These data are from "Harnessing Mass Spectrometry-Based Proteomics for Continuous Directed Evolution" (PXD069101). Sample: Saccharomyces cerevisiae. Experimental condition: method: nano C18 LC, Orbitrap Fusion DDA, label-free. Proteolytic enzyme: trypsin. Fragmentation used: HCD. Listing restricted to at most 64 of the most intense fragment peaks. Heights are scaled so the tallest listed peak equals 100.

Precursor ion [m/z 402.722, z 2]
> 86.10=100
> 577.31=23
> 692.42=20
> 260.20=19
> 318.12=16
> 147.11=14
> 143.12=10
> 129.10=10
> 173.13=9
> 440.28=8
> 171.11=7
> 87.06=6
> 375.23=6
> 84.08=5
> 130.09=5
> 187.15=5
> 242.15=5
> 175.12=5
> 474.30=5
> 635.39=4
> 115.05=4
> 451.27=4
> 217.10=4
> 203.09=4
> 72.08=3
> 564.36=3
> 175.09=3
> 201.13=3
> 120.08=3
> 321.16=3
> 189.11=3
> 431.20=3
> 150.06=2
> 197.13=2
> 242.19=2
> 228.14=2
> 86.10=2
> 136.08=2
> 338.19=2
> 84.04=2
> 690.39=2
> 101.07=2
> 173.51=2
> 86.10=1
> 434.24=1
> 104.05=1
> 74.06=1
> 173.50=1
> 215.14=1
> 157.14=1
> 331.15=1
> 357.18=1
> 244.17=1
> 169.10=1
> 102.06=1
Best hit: NLMEGLK
Certainty: leaning, 80%
Not ruled out: another sequence or form - doubtful, 20%
Precursor neutral mass: 803.429 Da
Assignments: 84.04 imm. E-H2O | 84.08 imm. K-NH3 | 86.10 imm. L/I | 87.06 a1 | 102.06 imm. E | 104.05 imm. M | 129.10 y1-H2O | 130.09 y1-NH3 | 147.11 y1 | 228.14 b2 | 242.19 y2-H2O | 260.20 y2 | 318.12 int MEG | 431.20 int LMEG | 577.31 y5 | 690.39 y6
Probable second peptide in the scan: IGALLYR (2+, m/z 403.25): 171.11 b2 | 175.12 y1 | 242.15 b3 | 338.19 y2 | 451.27 y3 | 564.36 y4 | 635.39 y5 | 692.42 y6